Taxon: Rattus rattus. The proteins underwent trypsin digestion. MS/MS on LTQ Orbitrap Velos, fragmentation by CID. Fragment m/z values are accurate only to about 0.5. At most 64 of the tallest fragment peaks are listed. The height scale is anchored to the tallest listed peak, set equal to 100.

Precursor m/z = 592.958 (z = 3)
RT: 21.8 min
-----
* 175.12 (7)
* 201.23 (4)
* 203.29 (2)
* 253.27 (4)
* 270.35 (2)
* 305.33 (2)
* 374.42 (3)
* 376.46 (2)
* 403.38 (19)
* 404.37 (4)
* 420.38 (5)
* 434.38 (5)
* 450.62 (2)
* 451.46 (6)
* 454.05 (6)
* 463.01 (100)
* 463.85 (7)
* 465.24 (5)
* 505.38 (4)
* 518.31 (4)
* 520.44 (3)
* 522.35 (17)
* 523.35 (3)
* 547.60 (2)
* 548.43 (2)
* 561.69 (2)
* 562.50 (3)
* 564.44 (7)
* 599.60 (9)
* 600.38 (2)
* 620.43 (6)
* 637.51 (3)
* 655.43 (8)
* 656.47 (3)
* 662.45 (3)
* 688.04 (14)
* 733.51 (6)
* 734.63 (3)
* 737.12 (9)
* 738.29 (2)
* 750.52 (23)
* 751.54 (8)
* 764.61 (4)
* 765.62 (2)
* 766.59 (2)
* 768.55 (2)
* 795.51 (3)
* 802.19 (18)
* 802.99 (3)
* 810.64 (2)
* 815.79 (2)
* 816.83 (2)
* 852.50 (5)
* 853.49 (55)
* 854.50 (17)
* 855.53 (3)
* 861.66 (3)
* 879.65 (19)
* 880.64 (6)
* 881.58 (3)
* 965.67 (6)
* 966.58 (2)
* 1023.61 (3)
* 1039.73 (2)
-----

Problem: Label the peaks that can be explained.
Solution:
y1: 175.12
y3: 403.38
y4: 518.31
y5: 655.43
y7²⁺: 463.01
y8: 1039.73
y8²⁺: 520.44
y10²⁺: 599.60
b1: 465.24
b5: 853.49
b9²⁺: 688.04
b11²⁺: 802.19
y3 M+1: 404.37
y5 M+1: 656.47
b5 M+1: 854.50

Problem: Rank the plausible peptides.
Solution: [iTRAQ8plex]-C[Carbamidomethyl]DSADLRHDIDR
Conf.: high

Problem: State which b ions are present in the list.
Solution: b1, b5, b9 and b11.

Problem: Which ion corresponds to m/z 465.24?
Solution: m/z: 465.24 | Ion: b1 | Description: the first residue (C), charge 1+